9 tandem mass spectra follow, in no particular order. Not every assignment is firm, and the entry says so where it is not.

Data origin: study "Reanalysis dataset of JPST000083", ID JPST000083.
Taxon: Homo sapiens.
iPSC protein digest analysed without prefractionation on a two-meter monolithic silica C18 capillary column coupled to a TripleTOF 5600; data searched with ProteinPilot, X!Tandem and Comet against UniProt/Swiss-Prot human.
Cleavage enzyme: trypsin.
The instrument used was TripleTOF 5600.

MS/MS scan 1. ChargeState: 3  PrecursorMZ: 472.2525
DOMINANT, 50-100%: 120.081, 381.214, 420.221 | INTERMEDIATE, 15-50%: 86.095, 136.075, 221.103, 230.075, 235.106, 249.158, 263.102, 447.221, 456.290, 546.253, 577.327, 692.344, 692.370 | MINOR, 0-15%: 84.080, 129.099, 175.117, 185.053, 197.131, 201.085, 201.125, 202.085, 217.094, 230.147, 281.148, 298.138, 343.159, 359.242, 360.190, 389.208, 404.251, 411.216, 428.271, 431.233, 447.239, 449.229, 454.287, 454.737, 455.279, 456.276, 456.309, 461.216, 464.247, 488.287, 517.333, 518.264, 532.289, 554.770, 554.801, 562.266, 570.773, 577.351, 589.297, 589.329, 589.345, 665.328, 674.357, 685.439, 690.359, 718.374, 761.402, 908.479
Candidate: no reliable match

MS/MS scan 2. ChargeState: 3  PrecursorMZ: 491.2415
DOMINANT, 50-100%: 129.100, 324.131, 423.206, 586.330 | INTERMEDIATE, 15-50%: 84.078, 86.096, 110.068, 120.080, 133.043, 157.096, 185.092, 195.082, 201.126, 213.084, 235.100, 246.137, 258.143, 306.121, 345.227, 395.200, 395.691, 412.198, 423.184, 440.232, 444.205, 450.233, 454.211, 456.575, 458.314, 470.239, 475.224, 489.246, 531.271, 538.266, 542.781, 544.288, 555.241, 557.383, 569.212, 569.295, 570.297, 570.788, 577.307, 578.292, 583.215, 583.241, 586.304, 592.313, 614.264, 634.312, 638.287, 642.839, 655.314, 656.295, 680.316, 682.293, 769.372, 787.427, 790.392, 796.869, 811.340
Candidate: no confident match

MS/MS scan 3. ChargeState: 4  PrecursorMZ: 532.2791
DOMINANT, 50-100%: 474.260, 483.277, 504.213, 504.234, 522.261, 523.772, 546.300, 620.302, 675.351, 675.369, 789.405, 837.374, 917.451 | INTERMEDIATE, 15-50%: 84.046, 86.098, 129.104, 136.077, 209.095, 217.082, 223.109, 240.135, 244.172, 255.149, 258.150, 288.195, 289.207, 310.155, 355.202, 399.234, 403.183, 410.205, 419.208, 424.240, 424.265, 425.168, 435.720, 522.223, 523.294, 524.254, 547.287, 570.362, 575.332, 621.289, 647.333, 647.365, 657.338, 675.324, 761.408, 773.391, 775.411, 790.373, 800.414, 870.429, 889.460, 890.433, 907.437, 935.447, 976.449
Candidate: not identified

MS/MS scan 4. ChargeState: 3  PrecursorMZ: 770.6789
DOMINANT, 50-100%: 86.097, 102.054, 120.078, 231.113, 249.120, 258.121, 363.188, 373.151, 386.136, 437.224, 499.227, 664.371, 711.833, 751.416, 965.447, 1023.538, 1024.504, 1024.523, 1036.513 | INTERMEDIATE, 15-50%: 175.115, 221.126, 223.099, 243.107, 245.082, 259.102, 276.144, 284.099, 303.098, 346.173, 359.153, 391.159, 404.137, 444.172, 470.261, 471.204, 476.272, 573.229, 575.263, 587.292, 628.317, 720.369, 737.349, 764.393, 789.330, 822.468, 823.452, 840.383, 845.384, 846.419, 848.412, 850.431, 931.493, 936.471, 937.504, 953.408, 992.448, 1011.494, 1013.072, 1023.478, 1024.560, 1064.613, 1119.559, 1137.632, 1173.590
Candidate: unknown

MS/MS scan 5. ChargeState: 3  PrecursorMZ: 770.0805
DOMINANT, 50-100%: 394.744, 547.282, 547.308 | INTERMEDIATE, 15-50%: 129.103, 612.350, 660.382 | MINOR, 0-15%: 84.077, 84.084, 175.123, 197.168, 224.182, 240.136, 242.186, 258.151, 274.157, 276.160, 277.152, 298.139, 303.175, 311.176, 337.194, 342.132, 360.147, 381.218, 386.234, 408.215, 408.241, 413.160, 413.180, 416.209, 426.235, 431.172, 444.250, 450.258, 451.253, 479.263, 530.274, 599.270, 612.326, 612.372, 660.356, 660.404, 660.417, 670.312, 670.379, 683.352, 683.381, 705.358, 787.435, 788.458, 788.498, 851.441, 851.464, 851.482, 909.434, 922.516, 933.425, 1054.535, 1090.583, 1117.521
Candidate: none found

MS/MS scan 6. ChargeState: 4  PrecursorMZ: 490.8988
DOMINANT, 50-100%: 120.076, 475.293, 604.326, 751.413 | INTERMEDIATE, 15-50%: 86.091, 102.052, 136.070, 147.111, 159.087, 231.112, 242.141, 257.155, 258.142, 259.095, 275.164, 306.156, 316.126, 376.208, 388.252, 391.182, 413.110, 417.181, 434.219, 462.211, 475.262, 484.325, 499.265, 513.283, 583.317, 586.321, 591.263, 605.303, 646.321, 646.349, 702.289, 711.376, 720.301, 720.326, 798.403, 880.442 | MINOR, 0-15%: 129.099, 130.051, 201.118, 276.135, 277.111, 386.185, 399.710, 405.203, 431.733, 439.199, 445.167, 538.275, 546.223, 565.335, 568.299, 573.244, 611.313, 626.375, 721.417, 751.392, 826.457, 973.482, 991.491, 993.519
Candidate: no peptide assigned

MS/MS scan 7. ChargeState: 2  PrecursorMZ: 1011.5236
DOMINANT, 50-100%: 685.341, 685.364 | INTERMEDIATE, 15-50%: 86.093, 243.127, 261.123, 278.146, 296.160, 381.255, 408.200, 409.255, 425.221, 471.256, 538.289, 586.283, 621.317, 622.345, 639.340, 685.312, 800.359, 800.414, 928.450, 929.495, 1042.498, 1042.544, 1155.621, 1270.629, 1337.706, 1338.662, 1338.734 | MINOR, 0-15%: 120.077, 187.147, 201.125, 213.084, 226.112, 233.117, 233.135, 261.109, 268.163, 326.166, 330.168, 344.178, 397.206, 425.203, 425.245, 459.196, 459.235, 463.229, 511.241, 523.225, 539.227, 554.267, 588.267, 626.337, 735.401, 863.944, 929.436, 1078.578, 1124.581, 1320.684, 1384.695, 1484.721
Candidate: (-17.03)-QLALETIDINKDPYFMK
Reliability: high, 99%
Molecular formula: C93H144N20O28S
What each peak is: 261.123 (y2-NH3) | 268.163 (a3) | 278.146 (b3-H2O) | 296.160 (b3) | 330.168 (int TID) | 408.200 (y3-NH3) | 425.221 (y3) | 471.256 (int DINK) | 538.289 (b5) | 621.317 (b6-H2O) | 639.340 (b6) | 685.341 (y5) | 735.401 (b7-NH3) | 800.359 (y6) | 863.944 (y14++) | 928.450 (y7) | 1042.498 (y8) | 1270.629 (y10) | 1320.684 (b12-NH3) | 1337.706 (b12) | 1484.721 (y12)

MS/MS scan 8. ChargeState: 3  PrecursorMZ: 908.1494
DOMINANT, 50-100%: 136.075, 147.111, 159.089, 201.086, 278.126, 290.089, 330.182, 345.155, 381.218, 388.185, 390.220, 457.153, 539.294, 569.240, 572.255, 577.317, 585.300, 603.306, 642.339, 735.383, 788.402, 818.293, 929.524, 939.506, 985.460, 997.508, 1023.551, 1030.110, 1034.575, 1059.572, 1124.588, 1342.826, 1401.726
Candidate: unassigned

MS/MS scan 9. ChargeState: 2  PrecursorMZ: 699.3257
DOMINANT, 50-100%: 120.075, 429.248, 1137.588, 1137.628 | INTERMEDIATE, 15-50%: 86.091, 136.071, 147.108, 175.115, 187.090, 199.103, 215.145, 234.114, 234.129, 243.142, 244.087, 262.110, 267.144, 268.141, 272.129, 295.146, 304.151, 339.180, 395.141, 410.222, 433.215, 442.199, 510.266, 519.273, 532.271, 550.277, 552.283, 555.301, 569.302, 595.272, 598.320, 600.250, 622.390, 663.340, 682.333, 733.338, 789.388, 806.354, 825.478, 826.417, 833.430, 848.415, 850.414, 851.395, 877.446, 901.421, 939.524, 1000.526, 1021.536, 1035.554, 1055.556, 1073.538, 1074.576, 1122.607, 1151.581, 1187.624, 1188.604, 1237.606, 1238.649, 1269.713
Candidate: no reliable match